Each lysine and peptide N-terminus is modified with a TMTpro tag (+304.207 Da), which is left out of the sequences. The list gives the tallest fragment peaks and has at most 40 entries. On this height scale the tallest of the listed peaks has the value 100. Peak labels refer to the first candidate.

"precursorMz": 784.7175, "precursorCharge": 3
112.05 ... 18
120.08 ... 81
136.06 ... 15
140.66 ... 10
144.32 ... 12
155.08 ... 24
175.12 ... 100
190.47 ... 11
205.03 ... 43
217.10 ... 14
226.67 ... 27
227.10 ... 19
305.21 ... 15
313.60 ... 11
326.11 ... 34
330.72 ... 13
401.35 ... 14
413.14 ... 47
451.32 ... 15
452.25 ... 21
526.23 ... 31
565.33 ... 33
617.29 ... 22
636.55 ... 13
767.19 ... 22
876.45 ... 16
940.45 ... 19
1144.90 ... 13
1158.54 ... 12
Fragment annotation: F immonium 120.08, y1 175.12, int(PE) 227.10, cleaved tag 305.21, y2 326.11, y3 413.14, b1 452.25, y4 526.23, b2 565.33, b5-CH4SO 876.45, b5 940.45
Suggested sequence: M(+15.99)LMEDFSLSPEIILSC(+47.98)R - about even, 40% or none of these - about even, 60%

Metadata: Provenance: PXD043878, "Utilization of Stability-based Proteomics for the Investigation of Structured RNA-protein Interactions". In terms of species, the sample is from Homo sapiens. Conditions of this sample: strain: LNCaP; material: nuclear lysate. The proteins were cleaved with trypsin. Fragmentation by HCD; spectra measured on Orbitrap Exploris 480.